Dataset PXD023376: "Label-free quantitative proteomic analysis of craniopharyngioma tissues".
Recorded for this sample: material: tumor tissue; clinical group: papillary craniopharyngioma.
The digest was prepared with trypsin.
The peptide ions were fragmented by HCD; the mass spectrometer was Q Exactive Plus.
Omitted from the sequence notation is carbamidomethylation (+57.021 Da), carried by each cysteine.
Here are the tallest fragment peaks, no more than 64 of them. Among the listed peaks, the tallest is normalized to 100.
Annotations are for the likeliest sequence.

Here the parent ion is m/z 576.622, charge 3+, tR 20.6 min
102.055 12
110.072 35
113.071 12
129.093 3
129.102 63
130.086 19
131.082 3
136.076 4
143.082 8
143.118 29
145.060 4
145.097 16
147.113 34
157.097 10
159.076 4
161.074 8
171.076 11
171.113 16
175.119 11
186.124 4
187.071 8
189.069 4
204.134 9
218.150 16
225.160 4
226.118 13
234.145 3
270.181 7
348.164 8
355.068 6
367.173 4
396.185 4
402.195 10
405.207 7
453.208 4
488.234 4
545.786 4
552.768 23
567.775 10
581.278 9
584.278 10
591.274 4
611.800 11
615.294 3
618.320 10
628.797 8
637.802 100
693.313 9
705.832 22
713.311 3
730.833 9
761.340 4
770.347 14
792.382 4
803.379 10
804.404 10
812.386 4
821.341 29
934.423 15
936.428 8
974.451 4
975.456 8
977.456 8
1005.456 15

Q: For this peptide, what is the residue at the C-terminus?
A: Lysine (K).

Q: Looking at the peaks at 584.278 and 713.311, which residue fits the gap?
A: Gap of 129.033 observed, consistent with residue mass 129.043 for glutamate (E).

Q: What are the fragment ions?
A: y1+ 147.113; y2+ 204.134; y5+ 584.278; y6+ 713.311; y7+ 812.386; b3+ 367.173; b7+ 803.379; b7++ 402.195; y1-H2O+ 129.102; y1-NH3+ 130.086; y2-H2O+ 186.124; imm(E) 102.055; imm(H) 110.072

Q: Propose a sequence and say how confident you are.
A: TQHHVEALVEHQN(deam)GK
Probability correct: 0.95